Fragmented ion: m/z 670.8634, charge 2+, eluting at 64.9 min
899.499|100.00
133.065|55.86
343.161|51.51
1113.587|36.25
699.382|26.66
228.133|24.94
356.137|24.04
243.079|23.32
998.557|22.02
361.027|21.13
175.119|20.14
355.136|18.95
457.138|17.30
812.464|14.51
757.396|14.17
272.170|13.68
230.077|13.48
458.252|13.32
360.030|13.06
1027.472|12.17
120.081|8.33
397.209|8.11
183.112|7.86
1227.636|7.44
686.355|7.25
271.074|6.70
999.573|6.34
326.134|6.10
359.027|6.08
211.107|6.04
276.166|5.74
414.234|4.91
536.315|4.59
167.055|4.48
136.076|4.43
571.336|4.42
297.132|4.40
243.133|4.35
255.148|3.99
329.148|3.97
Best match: LNDVSLYFLTR
Reliability: 99%
Next best: none
Elemental formula: C62H97N15O18; Precursor mass error: -1.0 ppm; Explained intensity: 54%; From protein: NAD(+) kinase (UTR1, P21373); Residues: 136-146; Organism: Saccharomyces cerevisiae
Explained peaks:
immonium F 120.081
immonium Y 136.076
y1 175.119
b2-17 211.107
b2 228.133
ND internal 230.077
y2 276.166
b3-17 326.134
b3 343.161
y4 536.315
y5 699.382
y6 812.464
y7 899.499
y8 998.557
y9 1113.587
y10 1227.636

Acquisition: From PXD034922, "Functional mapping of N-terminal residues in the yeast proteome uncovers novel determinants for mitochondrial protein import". Taxon: Saccharomyces cerevisiae. Conditions of this sample: strain: BY4741; material: cells; genotype: NAT3-protein A tagged; treatment: bait Nat3p (NatB); extract: IgG affinity purification of translating ribosomes (sel-TRAP). The protein sample was treated with trypsin for digestion. Spectra were recorded on Q Exactive using HCD fragmentation.